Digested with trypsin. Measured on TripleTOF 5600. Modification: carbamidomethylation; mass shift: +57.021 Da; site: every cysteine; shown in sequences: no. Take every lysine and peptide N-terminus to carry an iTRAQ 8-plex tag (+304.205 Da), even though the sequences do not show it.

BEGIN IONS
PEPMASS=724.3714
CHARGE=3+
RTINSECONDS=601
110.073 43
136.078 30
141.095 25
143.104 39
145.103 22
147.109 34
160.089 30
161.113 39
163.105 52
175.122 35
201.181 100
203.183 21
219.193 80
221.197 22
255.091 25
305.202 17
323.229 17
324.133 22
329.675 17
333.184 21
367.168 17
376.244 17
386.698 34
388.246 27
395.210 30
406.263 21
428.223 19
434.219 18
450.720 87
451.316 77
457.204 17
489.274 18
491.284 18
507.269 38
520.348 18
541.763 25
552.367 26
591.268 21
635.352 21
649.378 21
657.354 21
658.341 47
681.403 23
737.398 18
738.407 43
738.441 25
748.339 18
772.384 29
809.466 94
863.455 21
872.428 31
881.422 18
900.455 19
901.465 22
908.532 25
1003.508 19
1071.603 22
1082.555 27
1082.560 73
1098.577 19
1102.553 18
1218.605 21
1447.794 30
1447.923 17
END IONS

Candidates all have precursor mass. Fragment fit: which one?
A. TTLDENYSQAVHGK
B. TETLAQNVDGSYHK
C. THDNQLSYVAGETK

C

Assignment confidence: 99%
Peak labels: 451.32 (y1), 552.37 (y2), 681.40 (y3), 738.44 (y4), 809.47 (y5), 908.53 (y6), 1071.60 (y7), 406.26 (b1), 658.34 (b3), 329.68 (b3++), 772.38 (b4), 386.70 (b4++), 900.46 (b5), 450.72 (b5++), 507.27 (b6++), 1082.56 (b7-H2O), 110.07 (imm H), 136.08 (imm Y)